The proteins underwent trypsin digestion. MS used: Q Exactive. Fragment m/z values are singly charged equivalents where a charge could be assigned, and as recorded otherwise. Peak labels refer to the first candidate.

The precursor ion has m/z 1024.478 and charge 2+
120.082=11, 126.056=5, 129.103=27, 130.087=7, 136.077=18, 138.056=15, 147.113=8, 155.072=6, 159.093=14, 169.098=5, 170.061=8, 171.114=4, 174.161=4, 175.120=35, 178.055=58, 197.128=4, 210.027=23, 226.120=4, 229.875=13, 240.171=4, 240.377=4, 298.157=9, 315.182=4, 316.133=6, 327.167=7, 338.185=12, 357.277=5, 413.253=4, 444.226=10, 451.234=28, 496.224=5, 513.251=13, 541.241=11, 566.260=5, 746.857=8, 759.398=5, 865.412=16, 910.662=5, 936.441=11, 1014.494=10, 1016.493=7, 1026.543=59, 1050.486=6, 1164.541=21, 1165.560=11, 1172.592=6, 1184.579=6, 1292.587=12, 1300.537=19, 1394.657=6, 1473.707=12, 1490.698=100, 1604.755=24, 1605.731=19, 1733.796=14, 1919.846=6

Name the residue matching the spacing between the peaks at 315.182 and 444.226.
The peaks are 129.044 apart, matching glutamate (E) with residue mass 129.043.

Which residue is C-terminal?
R = arginine.

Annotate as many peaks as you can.
175.120  y1 +R
451.234  y3 +FE
566.260  y4 +D
865.412  y7 +GLE
936.441  y8 +A
1050.486  y9 +N
1164.541  y10 +N
1292.587  y11 +Q
1490.698  y13 +PT
1604.755  y14 +N
1733.796  y15 +E
1919.846  y16 +W
315.182  b2 +KW
444.226  b3 +E
298.157  b2-NH3
541.241  b4-NH3
1165.560  b10-H2O
171.114  GL internal
316.133  WE internal
327.167  PTQ internal
120.082  F immonium
159.093  W immonium

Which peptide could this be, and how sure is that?
KWENPTQNNAGLEDFER
Match confidence: high, 99%

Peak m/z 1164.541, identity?
The m/z 1164.541 peak is y10, meaning the last 10 residues (NNAGLEDFER), charge 1+.

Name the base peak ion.
The signal at m/z 1490.698 is annotated y13: the last 13 residues (PTQNNAGLEDFER), charge 1+.